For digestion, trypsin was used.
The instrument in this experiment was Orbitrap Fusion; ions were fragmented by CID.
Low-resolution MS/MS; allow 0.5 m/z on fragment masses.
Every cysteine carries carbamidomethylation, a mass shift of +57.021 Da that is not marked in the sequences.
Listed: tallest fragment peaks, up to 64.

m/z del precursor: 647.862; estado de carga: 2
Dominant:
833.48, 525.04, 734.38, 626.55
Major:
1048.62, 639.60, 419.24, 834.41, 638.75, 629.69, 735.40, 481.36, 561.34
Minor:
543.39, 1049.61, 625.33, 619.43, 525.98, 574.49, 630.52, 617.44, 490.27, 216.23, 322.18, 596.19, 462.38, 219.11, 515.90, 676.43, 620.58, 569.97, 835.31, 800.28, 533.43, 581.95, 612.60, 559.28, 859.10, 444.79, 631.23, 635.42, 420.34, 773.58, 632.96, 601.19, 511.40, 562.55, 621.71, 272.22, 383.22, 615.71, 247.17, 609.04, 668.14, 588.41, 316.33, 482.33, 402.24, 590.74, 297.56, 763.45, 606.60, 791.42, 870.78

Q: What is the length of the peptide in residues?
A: It contains 11 residues.

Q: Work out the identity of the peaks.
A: 490.27: y4 | 619.43: y5 +E | 734.38: y6 +D | 833.48: y7 +V | 481.36: y8++ +K | 1048.62: y9 +S | 525.04: y9++ | 574.49: y10++ +V | 247.17: b2 +FV | 462.38: b4 +SK | 561.34: b5 +V | 676.43: b6 +D | 316.33: b3-H2O | 543.39: b5-H2O | 219.11: a2 | 638.75: parent-H2O++ | 735.40: y6 isotope | 834.41: y7 isotope | 1049.61: y9 isotope

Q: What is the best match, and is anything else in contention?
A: FVSKVDETTIR 0.99